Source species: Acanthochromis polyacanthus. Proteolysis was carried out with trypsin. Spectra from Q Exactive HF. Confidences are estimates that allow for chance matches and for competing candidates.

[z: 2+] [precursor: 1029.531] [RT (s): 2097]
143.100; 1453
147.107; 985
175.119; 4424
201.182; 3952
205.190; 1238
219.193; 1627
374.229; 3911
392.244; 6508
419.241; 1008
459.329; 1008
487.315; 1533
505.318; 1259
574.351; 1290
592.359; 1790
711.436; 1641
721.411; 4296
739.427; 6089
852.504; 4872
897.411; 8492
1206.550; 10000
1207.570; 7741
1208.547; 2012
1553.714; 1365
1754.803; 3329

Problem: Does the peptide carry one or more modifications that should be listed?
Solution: Modified: yes (an iTRAQ 8-plex tag on the N-terminus).

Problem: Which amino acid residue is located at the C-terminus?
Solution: It is arginine (R).

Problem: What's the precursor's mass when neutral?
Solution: Neutral mass: 2057.047 Da; formula: (m/z − 1.00728) × 2.

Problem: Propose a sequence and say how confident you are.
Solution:
* (+304.21)-SISFIPPDGEYELMR (confidence 0.99)

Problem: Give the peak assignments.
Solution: {"175.119": "y1", "419.241": "y3", "897.411": "y7", "1206.550": "y10", "1553.714": "y13", "392.244": "b1", "592.359": "b3", "739.427": "b4", "852.504": "b5", "487.315": "b2-18", "574.351": "b3-18", "721.411": "b4-18", "711.436": "a4"}

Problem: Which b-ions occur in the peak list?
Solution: b1, b3, b4 and b5.